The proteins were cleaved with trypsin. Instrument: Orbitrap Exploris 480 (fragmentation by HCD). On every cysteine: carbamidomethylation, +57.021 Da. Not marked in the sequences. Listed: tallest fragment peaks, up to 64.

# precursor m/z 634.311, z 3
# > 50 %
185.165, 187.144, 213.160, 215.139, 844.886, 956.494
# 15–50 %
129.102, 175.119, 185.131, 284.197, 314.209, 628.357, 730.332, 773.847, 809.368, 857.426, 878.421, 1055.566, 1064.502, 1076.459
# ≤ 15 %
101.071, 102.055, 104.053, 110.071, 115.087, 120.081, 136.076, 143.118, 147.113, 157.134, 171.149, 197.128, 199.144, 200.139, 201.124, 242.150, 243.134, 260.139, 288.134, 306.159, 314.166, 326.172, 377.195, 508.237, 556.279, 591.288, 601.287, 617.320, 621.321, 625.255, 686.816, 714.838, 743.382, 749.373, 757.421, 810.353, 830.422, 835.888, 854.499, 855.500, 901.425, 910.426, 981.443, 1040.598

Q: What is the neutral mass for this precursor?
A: Multiplying (m/z − 1.00728) by 3 gives a neutral mass of 1899.911 Da.

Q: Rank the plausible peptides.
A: {"VLAASSGGGHWEQLMAMR": 0.99}

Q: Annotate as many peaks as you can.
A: [(175.119, "y1 +R"), (306.159, "y2 +M"), (377.195, "y3 +A"), (508.237, "y4 +M"), (621.321, "y5 +L"), (749.373, "y6 +Q"), (878.421, "y7 +E"), (1064.502, "y8 +W"), (601.287, "y9++ +H"), (686.816, "y12++ +GGG"), (730.332, "y13++ +S"), (773.847, "y14++ +S"), (809.368, "y15++ +A"), (844.886, "y16++ +A"), (901.425, "y17++ +L"), (213.160, "b2 +VL"), (284.197, "b3 +A"), (835.888, "y16-H2O++"), (185.165, "a2"), (101.071, "imm. Q"), (102.055, "imm. E"), (104.053, "imm. M"), (110.071, "imm. H")]